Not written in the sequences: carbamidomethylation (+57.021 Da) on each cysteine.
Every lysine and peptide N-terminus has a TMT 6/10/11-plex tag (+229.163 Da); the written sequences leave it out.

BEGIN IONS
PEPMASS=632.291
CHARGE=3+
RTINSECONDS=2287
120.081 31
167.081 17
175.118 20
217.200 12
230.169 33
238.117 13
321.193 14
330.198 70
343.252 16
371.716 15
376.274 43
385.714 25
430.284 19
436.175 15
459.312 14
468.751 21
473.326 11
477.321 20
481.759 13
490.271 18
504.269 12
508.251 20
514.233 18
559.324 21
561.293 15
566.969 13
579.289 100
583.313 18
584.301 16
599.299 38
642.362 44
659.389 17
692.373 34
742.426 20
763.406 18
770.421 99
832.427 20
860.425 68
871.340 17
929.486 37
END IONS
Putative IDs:
1) LSET[+79.9663]QPS[+79.9663]AIATTMR [high]
Calculated mass: 1893.8511 Da | Cleavages seen: 9 of 13 | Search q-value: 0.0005 | Protein's organism: Danio rerio | Residues whose order the peaks leave open: T4-Q5, P6-S7, T11-M13
Peaks accounted for: 175.12 (y(1)) | 508.25 (y(4)) | 579.29 (y(5)) | 692.37 (y(6)) | 763.41 (y(7)) | 514.23 (y(9)++) | 343.25 (b(1)) | 430.28 (b(2)) | 559.32 (b(3)) | 832.43 (y(8)-H3PO4) | 929.49 (y(9)-H3PO4) | 642.36 (b(4)-H3PO4) | 770.42 (b(5)-H3PO4) | 230.17 (whole tag)

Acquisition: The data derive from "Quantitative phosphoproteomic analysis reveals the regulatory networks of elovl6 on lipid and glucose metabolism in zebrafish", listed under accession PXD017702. Source species: Danio rerio. Conditions of this sample: material: liver; extract: IMAC phosphopeptide enrichment; tmt mix: wild type and elovl6 knockout livers. Cleaved with trypsin. Peptides were fragmented with HCD and the spectra were recorded on Q Exactive Plus.